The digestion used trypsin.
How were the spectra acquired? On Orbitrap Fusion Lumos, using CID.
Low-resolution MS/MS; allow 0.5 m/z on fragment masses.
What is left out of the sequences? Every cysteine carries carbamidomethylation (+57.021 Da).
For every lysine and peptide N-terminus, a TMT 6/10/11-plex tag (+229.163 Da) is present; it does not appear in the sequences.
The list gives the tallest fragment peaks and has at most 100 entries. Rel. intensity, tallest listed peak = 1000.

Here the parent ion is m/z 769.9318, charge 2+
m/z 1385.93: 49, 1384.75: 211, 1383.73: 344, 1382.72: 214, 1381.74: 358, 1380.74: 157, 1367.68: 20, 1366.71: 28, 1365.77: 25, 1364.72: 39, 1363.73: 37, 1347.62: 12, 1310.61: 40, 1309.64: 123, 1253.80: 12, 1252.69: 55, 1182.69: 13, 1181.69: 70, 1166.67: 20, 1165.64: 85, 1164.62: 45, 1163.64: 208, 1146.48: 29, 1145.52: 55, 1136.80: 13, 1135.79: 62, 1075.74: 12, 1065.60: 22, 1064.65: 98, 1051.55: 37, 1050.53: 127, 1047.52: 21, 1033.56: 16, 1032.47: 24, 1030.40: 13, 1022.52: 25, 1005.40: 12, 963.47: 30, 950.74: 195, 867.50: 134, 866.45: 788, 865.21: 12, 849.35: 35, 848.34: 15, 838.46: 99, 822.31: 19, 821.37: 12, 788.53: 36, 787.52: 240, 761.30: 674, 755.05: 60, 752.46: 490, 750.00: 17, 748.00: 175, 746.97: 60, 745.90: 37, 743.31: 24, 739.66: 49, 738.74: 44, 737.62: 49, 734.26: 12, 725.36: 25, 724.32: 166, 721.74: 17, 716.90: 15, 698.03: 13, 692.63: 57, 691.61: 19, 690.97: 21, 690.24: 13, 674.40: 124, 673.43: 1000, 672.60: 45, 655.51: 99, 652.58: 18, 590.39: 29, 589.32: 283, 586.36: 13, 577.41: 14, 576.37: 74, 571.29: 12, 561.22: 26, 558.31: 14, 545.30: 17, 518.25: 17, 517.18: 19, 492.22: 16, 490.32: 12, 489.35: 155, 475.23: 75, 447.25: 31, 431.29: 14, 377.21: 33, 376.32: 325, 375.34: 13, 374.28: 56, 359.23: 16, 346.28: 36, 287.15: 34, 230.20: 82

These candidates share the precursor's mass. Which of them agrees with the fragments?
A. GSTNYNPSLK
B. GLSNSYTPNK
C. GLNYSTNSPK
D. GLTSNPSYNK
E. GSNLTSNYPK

The answer is GSTNYNPSLK, option A.

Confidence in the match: 99%
Annotated peaks: {"673.43": "y4", "866.45": "b6", "761.30": "p-H2O++", "752.46": "b5", "376.32": "y1", "589.32": "b4", "787.52": "y5", "1163.64": "b9", "950.74": "y6", "724.32": "a5", "489.35": "y2", "867.50": "b6 13C", "1050.53": "b8", "674.40": "y4 13C", "838.46": "a6", "655.51": "y4-H2O", "1064.65": "y7", "1165.64": "y8", "475.23": "b3", "576.37": "y3", "374.28": "b2", "1252.69": "y9", "1145.52": "b9-H2O", "1164.62": "b9 13C", "1051.55": "b8 13C", "788.53": "y5 13C", "346.28": "a2", "849.35": "b6-NH3", "287.15": "b1", "377.21": "y1 13C", "447.25": "a3", "963.47": "b7", "1146.48": "b9-H2O 13C", "590.39": "b4 13C", "1022.52": "a8", "1032.47": "b8-H2O", "1065.60": "y7 13C", "1047.52": "y7-NH3", "1166.67": "y8 13C", "577.41": "y3 13C", "375.34": "b2 13C", "490.32": "y2 13C", "1253.80": "y9 13C"}